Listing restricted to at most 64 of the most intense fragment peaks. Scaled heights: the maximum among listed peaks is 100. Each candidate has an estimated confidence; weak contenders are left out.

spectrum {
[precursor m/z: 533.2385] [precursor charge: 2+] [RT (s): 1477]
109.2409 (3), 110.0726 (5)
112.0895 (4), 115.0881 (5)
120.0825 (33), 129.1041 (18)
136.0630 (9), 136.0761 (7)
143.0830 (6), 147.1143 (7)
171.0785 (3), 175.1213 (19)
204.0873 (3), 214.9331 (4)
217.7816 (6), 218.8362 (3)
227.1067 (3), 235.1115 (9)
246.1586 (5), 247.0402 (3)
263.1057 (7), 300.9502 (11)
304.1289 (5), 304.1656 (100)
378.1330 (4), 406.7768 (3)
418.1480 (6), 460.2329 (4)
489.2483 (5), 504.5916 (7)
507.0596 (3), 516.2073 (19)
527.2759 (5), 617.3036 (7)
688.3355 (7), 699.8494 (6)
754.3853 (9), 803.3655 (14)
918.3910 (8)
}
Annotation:
* 112.0895 = Imm-R-NH3
* 120.0825 = Imm-F
* 175.1213 = y1
* 235.1115 = a2
* 246.1586 = y2
* 263.1057 = b2
* 378.1330 = b3
* 489.2483 = y4
* 617.3036 = y5
* 688.3355 = y6
* 803.3655 = y7
* 918.3910 = y8
Plausible peptides: {"FDDAQNEAR": "high"}
Modifications: none
Calculated mass: 1064.4523 Da
Error: +9.5 ppm
Matched intensity: 31%
Bonds covered: 7 of 8
Measured neutral mass: 1064.462 Da
Stretches of unproven order: N6-E7

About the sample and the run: Experimental condition: material: bacterial cells; medium: meat simulation medium; time: exponential growth phase. Cleaved with trypsin. The instrument was Q Exactive HF-X, and the fragmentation method was HCD.